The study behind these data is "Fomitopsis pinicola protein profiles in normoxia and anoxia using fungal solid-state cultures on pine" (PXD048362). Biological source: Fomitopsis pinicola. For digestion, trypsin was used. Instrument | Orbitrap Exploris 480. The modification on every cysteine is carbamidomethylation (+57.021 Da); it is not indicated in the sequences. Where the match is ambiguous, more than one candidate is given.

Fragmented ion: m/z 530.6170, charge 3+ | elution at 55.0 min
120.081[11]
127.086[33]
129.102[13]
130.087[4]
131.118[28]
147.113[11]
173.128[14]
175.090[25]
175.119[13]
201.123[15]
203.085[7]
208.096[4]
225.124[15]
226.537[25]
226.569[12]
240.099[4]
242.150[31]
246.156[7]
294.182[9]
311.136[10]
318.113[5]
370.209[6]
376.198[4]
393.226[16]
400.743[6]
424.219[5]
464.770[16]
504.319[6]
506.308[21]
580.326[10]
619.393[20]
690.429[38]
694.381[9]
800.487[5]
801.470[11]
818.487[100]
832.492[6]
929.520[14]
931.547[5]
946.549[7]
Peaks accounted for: 120.081 = immonium F, 129.102 = y1-H2O, 130.087 = y1-NH3, 147.113 = y1, 175.090 = a2, 203.085 = b2, 294.182 = y2, 318.113 = b3, 504.319 = y4, 580.326 = y11^2, 694.381 = y13^2, 832.492 = y7
Peptide matches: {"AMDLGGNVEKAPIFK": "very strong, 99%"}
Modifications: none
Theoretical neutral mass: 1588.8283 Da
Mass error: +0.5 ppm
Matched intensity: 19%
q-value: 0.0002
Neutral mass: 1588.829 Da
Order not fixed by the main ion series: A1-M2, G5-V8, E9-A11, P12-I13
Probable second peptide in the scan: IQQALLFAR, charge 2, m/z 530.32; its peaks: 175.119 = y1, 242.150 = b2, 246.156 = y2, 370.209 = b3, 393.226 = y3, 506.308 = y4, 619.393 = y5, 690.429 = y6, 818.487 = y7, 946.549 = y8